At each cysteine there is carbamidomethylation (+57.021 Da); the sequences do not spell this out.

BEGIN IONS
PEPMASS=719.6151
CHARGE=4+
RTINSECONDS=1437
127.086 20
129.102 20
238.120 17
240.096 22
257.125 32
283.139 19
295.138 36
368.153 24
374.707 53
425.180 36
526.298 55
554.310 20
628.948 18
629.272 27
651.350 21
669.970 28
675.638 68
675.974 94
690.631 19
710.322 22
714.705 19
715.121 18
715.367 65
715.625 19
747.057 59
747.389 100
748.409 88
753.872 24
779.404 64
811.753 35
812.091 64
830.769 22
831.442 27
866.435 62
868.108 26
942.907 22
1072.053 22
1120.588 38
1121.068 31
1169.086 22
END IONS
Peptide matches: {"QQQGPPPPQ[Deamidated]GKPQGPPQQGGHPPPPQGR": "55%", "QQQGPPPPQGKPQGPPQQGGHPPPPQGR picked at isotope +1": "15%", "Q[Deamidated]QQGPPPPQGKPQGPPQQGGHPPPPQGR": "5%", "QQQ[Deamidated]GPPPPQGKPQGPPQQGGHPPPPQGR": "5%", "another sequence or form": "20%"}
Protein match: Salivary acidic proline-rich phosphoprotein 1/2 (PRH1, P02810) | Precursor neutral mass: 2874.431 Da
Fragment annotation (best match):
554.310: y5
651.350: y6
748.409: y7
374.707: y7^2
753.872: y15^2
866.435: y17^2
1072.053: y21^2
1120.588: y22^2
747.389: y22^3
1169.086: y23^2
812.091: y24^3
257.125: b2
240.096: b2-17
368.153: b3-17
425.180: b4-17
715.121: precursor-18^4
715.367: precursor-17^4
283.139: internal-QGP

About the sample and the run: The material is from Homo sapiens. Frag. method: HCD.